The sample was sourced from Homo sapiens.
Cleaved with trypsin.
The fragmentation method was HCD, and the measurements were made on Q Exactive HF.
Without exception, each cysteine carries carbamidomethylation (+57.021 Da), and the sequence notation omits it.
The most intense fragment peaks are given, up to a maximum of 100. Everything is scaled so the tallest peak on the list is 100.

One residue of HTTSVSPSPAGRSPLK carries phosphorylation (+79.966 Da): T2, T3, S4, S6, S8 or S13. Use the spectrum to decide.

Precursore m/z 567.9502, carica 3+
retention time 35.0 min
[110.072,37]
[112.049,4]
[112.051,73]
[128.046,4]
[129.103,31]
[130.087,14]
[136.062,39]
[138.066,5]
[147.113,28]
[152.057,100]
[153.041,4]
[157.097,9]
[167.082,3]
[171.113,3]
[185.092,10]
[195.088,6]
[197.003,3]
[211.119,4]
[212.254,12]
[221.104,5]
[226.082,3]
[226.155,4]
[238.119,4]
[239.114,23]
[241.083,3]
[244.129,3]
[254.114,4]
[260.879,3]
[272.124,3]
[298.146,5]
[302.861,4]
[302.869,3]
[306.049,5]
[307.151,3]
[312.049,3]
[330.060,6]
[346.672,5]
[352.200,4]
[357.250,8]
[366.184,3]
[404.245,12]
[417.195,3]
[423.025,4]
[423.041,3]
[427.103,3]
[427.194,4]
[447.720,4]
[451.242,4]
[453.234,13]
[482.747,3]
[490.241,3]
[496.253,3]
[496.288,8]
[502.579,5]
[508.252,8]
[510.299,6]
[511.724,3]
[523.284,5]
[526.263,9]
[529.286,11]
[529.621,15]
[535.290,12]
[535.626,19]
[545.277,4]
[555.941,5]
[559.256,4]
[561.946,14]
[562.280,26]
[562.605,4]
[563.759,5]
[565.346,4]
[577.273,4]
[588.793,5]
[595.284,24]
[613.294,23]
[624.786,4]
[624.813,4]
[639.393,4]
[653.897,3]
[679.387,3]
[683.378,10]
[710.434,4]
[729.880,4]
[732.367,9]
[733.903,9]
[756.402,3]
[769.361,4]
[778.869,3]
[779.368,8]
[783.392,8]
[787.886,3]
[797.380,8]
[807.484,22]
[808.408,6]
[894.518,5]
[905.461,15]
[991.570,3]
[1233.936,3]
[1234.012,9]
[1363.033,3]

HTTSVSPSPAGRS[Phospho]PLK, with S13 as the site. For y8²⁺ at 453.234, b8 at 797.380 and y8 at 905.461, S13 gives a match and placement on S8 gives none. S13, not S6, is consistent with y8²⁺ at 453.234, b6 at 613.294 and y8 at 905.461. On the basis of y8²⁺ at 453.234, b6 at 613.294 and y8 at 905.461, the site that fits is S13, not S4.

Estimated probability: 99%
Marked peaks:
ion	m/z
imm. H	110.072
y1-H2O	129.103
y1	147.113
precursor-H2O³⁺ iso1	562.280
b6-H2O	595.284
b6	613.294
b2	239.114
y8-H3PO4	807.484
precursor-H3PO4³⁺ iso1	535.626
y8	905.461
precursor-H2O³⁺	561.946
y1-NH3	130.087
y8²⁺	453.234
y8-H3PO4²⁺	404.245
precursor-H3PO4³⁺	535.290
y14-H3PO4²⁺	683.378
int(SP)	185.092
int(SP-CO)	157.097
b5	526.263
y15-H3PO4²⁺	733.903
y14²⁺	732.367
y10-H3PO4²⁺	496.288
y3	357.250
b8	797.380
b8-H2O	779.368
b5-H2O	508.252
y7	808.408
y9-H3PO4	894.518
y11²⁺	588.793
b6-H2O²⁺	298.146
b7-H2O²⁺	346.672
b2-H2O	221.104
b15-H2O²⁺	769.361
y6-H3PO4	639.393
y10²⁺	545.277
a2	211.119
y4-NH3²⁺	254.114
b4	427.194
y7-H3PO4	710.434
b9²⁺	447.720
b6²⁺	307.151
int(SP-H2O)	167.082
y10-H3PO4	991.570
int(SPS)	272.124